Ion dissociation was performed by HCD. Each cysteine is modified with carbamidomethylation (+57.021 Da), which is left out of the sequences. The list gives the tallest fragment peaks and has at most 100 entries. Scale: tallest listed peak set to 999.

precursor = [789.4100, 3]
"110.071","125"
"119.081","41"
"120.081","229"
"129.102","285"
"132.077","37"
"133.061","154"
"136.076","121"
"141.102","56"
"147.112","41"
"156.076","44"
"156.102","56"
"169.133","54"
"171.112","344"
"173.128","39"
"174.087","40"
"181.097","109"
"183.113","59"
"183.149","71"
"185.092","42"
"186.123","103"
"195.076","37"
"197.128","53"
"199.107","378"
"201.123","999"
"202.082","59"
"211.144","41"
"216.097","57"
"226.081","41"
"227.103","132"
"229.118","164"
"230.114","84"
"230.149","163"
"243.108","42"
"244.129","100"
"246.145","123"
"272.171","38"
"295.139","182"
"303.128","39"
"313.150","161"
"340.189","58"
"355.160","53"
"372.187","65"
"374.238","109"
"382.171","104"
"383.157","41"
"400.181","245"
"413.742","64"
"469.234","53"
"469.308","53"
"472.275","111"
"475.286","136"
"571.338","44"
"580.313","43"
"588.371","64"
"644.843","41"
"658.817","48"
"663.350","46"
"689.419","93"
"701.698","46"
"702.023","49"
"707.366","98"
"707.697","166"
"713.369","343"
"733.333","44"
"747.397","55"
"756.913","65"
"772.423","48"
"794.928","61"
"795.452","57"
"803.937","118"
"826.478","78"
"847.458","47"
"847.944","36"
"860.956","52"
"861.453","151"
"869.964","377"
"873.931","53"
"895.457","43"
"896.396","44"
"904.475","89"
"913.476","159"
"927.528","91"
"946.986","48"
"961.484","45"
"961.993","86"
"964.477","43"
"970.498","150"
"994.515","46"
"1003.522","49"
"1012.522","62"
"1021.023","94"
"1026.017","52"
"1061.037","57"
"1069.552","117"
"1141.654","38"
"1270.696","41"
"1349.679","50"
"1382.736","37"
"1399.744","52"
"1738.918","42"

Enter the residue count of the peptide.
Number of residues: 21.

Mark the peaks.
y1 133.061, y2 246.145, y3 374.238, y4 475.286, y5 588.371, y6 689.419, y7 826.478, y7++ 413.742, y8 927.528, y10 1141.654, y10++ 571.338, y11 1270.696, y12 1399.744, y13++ 756.913, y15 1738.918, y15++ 869.964, y16++ 913.476, y17++ 970.498, y18++ 1021.023, y19++ 1069.552, y19+++ 713.369, b2 229.118, b19++ 1061.037, y15-H2O++ 860.956, y15-NH3++ 861.453, y16-H2O++ 904.475, y17-NH3++ 961.993, a2 201.123, int(PT-CO) 171.112, int(NS-CO) 174.087, int(PT-H2O) 181.097, int(IP-CO) 183.149, int(SP) 185.092, int(PT) 199.107, int(NS) 202.082, int(IP) 211.144, int(TN) 216.097, int(PE) 227.103, int(TK) 230.149, int(PTN-H2O) 295.139, int(TNS) 303.128, int(PTN) 313.150, int(PTNS) 400.181, immonium H 110.071

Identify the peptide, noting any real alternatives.
DIPTNSPELEETLTHTITKLN, near certain